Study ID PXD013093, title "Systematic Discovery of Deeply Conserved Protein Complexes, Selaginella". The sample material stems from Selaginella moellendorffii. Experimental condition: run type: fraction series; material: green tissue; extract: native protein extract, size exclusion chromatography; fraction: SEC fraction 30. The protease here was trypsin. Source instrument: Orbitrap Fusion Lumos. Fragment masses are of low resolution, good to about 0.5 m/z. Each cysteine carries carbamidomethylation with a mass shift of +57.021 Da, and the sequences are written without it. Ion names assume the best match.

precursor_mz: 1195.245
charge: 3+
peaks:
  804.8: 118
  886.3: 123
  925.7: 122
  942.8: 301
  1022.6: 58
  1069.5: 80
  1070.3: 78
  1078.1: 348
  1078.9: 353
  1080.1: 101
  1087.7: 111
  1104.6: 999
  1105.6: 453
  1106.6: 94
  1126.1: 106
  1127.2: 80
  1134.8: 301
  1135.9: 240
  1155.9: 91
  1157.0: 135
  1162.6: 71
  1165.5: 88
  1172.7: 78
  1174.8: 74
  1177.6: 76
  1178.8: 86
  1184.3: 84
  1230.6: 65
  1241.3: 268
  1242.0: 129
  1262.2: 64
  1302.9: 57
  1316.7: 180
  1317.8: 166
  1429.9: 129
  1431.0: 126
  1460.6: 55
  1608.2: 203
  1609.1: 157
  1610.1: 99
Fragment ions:
| m/z | ion |
|---|---|
| 1104.6 | y9 |
| 1316.7 | y11 |
| 1429.9 | y12 |
| 925.7 | b10 |
| 1155.9 | b12 |
| 1608.2 | b16 |
| 804.8 | b16^2 |
| 886.3 | b17^2 |
| 942.8 | b18^2 |
| 1078.1 | b21^2 |
| 1134.8 | b22^2 |
| 1087.7 | y9-NH3 |
| 1069.5 | b21-H2O^2 |
| 1105.6 | y9+i |
| 1317.8 | y11+i |
| 1431.0 | y12+i |
| 1609.1 | b16+i |
Possible sequences:
#1 VSAIQAANGIDDPELIYIGDVIIVPDEEENENE (prob. 60%)
Measured neutral mass: 3582.713 Da